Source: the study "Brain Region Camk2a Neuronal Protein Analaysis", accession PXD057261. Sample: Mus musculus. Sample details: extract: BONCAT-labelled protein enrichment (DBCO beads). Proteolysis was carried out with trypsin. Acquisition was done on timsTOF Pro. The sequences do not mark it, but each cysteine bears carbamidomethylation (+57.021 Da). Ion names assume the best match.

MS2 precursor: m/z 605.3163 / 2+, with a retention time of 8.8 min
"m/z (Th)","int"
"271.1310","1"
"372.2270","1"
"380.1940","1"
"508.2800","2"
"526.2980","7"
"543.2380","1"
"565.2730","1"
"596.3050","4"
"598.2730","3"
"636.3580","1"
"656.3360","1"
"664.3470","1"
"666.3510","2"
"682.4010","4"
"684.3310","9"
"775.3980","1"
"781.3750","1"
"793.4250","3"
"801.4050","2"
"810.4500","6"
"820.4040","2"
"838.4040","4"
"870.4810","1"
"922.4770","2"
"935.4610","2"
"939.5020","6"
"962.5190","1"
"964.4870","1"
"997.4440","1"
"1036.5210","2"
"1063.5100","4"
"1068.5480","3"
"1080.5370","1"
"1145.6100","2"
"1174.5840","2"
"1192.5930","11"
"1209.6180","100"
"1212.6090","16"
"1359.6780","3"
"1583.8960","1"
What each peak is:
372.23: y3 +PQK
526.30: y5 +PG
682.40: y6 +R
810.45: y7 +Q
939.50: y8 +E
1068.55: y9 +E
271.13: b2 +[+27.9949]-LE
684.33: b5 +EQR
781.38: b6 +P
838.40: b7 +G
935.46: b8 +P
1063.51: b9 +Q
793.43: y7-NH3
922.48: y8-NH3
820.40: b7-H2O
656.34: a5
596.31: parent-H2O^2
1209.62: parent
380.19: int(PGPQ)
Assignment: [+27.9949]-LEEQRPGPQK, 90%
Modifications: formylation on the N-terminus
Formula: C51H84N16O18
Calculated mass: 1208.6150 Da
Precursor mass error: +2.6 ppm
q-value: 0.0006
From protein: Rap1 GTPase-activating protein 2 (Rap1gap2, Q5SVL6)
Protein positions: 52-61
Taxon: Mus musculus
Stretches of unproven order: none